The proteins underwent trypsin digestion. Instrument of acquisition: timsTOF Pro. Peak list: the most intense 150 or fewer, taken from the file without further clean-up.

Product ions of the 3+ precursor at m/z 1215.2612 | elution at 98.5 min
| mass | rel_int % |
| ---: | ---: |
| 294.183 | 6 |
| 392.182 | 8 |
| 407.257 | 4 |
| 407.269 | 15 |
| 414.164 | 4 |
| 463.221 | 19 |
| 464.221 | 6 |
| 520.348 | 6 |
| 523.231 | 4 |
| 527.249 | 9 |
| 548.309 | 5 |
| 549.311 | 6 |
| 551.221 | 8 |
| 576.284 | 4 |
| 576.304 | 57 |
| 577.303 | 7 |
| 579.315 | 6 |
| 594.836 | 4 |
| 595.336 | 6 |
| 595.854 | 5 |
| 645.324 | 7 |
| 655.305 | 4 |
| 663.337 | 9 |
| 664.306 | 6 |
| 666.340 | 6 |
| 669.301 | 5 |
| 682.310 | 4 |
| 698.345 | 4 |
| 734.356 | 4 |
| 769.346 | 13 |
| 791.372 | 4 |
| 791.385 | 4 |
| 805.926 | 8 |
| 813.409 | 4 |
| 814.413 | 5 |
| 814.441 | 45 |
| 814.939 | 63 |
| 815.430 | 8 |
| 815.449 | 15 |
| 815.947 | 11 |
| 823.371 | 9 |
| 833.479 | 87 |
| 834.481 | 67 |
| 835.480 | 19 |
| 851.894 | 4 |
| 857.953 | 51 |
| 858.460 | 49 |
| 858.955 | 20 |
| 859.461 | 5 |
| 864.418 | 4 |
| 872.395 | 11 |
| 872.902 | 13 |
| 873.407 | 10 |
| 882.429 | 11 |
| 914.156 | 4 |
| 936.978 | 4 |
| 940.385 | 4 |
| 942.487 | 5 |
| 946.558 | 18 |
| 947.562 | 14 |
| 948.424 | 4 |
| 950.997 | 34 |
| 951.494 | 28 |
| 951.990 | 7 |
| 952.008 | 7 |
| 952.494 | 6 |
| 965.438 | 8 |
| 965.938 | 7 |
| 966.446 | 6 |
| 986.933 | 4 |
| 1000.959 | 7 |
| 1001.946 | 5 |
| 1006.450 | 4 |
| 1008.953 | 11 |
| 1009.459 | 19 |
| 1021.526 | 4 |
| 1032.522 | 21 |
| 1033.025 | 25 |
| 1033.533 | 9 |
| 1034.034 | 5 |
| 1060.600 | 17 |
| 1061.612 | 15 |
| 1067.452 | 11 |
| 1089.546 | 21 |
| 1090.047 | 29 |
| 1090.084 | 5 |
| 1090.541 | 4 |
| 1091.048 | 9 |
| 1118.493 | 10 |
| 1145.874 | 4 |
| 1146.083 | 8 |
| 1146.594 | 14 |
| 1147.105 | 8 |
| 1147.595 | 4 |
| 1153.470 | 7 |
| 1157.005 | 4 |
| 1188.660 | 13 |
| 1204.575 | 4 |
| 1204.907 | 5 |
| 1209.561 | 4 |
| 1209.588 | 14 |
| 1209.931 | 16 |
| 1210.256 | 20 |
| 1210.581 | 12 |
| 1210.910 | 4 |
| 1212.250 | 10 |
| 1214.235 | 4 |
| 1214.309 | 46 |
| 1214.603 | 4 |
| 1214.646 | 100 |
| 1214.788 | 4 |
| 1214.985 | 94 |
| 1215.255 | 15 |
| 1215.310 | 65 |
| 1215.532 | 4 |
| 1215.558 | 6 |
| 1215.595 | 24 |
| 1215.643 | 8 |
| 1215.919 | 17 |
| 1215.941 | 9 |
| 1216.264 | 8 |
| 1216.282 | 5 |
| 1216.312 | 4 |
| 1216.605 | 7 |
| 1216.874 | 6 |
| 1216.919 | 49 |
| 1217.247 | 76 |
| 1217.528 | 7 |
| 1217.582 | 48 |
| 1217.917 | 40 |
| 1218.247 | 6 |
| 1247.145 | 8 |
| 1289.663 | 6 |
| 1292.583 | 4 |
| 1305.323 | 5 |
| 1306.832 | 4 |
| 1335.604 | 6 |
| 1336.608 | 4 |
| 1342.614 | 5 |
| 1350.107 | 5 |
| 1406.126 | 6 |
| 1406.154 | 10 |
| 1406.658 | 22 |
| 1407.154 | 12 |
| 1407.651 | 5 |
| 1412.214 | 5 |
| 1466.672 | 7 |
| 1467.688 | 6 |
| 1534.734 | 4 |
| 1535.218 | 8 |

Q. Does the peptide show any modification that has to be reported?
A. Yes, list carbamidomethylation on C7.

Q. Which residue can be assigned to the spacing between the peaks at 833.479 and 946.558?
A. The residue matching the gap of 113.079 is leucine or isoleucine (L/I), residue mass 113.084.

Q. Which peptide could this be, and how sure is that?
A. YDLAISC[+57.0215]DQSSIINYWSPNDLQNLPSEILFK - 0.99

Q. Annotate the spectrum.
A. y7+ 833.48, y7+ M+1 834.48, y14++ M+1 814.94, b5+ 576.30, y15++ 857.95, y15++ M+1 858.46, y14++ 814.44, y16++ 951.00, y18++ M+1 1090.05, y16++ M+1 951.49, y17++ M+1 1033.03, y18++ 1089.55, y17++ 1032.52, precursor-NH3+++ M+2 1210.26, y15++ M+2 858.96, b4+ 463.22, y7+ M+2 835.48, y8+ 946.56, y9+ 1060.60, precursor-NH3+++ M+1 1209.93, y9+ M+1 1061.61, precursor+++ 1215.26, y3+ 407.27, precursor-NH3+++ 1209.59, y8+ M+1 947.56, y19++ M+1 1146.59, y10+ 1188.66, precursor-NH3+++ M+3 1210.58, y17++ M+2 1033.53, b6+ 663.34, b7+ 823.37, y18++ M+3 1091.05, y19++ 1146.08, int NYWS 551.22, b3+ 392.18, y14-NH3++ 805.93, y19++ M+2 1147.11, y16++ M+2 951.99, b13+ 1466.67, b6-H2O+ 645.32, b10+ 1153.47, b5+ M+1 577.30, b12-H2O+ 1335.60, y22++ 1289.66, y2+ 294.18, b13+ M+1 1467.69, b4+ M+1 464.22, y10++ M+1 595.34, y4+ 520.35, y16++ M+3 952.49, y17++ M+3 1034.03, y16-NH3++ 942.49, y15++ M+3 859.46, a5+ 548.31, y18++ M+2 1090.54, y26++ 1534.73, y10++ 594.84, b12-H2O+ M+1 1336.61, int SPND 414.16

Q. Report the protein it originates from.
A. peptidylprolyl isomerase (XAT740_LOCUS48120, A0A816B080, Adineta ricciae), residues 278 to 308.

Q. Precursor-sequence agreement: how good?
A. That is an error of +1.8 ppm, since the calculated m/z is 1215.2590.